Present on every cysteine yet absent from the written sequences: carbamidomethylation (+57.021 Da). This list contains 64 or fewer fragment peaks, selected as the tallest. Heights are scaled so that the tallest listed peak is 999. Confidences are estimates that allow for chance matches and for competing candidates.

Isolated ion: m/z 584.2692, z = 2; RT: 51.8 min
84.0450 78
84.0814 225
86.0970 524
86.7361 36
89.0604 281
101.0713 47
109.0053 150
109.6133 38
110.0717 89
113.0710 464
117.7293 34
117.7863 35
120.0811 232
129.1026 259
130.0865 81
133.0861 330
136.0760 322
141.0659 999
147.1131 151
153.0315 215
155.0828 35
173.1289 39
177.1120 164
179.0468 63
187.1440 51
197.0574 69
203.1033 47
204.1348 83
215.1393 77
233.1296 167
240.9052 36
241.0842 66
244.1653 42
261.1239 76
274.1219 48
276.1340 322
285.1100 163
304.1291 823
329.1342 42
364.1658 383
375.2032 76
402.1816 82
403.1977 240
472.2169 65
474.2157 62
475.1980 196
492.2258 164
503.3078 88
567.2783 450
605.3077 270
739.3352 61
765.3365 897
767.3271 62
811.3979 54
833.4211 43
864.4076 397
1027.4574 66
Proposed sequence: (carb)-PYVCIQCGK (confidence 99%)
Mods: carbamylation on the N-terminus; Calculated mass: 1166.5213 Da; Bond coverage: 8 of 8; Precursor neutral mass: 1166.524 Da; Residues the ladder does not order: none
Annotation: 141.0659 [b(1)]; 765.3365 [y(6)]; 304.1291 [b(2)]; 86.0970 [immonium L/I]; 113.0710 [a(1)]; 864.4076 [y(7)]; 364.1658 [y(3)]; 136.0760 [immonium Y]; 276.1340 [a(2)]; 605.3077 [y(5)]; 129.1026 [y(1)-H2O]; 403.1977 [b(3)]; 84.0814 [immonium K-NH3]; 475.1980 [y(4)-NH3]; 492.2258 [y(4)]; 147.1131 [y(1)]; 204.1348 [y(2)]; 402.1816 [internal CIQ]; 130.0865 [y(1)-NH3]; 84.0450 [immonium Q-NH3]; 375.2032 [a(3)]; 1027.4574 [y(8)]; 474.2157 [y(4)-H2O]; 274.1219 [internal CI]; 101.0713 [immonium Q]

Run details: Sample organism: Homo sapiens. The sample: strain: U2OS; extract: His10-SUMO-2 conjugate purification (denaturing). Protease used: trypsin. MS/MS fragmentation: HCD.